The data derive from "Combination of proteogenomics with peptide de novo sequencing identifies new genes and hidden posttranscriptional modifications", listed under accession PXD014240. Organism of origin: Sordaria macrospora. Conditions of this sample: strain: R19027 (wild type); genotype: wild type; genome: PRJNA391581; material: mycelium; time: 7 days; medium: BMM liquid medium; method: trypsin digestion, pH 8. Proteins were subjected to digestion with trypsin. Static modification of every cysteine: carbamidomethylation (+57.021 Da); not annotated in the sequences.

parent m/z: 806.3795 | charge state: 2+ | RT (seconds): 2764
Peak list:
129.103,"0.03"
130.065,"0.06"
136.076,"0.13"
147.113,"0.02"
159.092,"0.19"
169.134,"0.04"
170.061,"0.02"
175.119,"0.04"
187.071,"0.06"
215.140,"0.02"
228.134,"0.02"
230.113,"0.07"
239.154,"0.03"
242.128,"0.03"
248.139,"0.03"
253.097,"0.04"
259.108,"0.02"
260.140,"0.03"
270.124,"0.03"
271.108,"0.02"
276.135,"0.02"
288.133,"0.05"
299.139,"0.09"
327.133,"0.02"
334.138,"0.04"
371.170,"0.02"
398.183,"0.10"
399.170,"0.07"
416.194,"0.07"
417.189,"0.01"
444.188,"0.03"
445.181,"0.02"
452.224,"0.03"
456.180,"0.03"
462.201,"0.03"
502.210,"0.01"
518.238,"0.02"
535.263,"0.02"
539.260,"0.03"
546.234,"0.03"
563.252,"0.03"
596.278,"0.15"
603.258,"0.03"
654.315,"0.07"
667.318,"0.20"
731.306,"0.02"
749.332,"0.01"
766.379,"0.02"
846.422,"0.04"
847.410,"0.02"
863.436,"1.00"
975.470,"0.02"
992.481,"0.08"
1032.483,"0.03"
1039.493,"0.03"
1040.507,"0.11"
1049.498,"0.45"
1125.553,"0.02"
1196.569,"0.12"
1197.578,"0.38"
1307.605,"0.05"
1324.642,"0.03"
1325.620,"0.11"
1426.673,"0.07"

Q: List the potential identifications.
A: WTQFGEPVAGSYNR 99%

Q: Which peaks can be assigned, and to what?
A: y1 175.119 | y3 452.224 | y4 539.260 | y5 596.278 | y6 667.318 | y7 766.379 | y8 863.436 | y9 992.481 | y10 1049.498 | y11 1196.569 | y12 1324.642 | b2 288.133 | b3 416.194 | b4 563.252 | b6 749.332 | y8-NH3 846.422 | y9-NH3 975.470 | y10-NH3 1032.483 | y12-NH3 1307.605 | y12-NH3++ 654.315 | b2-H2O 270.124 | b3-H2O 398.183 | b3-NH3 399.170 | b4-NH3 546.234 | b5-NH3 603.258 | b6-H2O 731.306 | a2 260.140 | a4 535.263 | int(GE) 187.071 | int(VAG) 228.134 | int(TQ) 230.113 | int(QF-CO) 248.139 | int(QF) 276.135 | int(FGE) 334.138 | int(QFGE) 462.201 | immonium Y 136.076 | immonium W 159.092

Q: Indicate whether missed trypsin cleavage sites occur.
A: No site was missed.

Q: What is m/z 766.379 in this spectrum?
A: Assignment for m/z 766.379: y7, i.e. the last 7 residues (VAGSYNR), charge 1+.

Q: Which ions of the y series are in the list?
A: y1, y3, y4, y5, y6, y7, y8, y9, y10, y11 and y12.

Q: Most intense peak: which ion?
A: Peak m/z 863.436 -> y8: the last 8 residues (PVAGSYNR), charge 1+.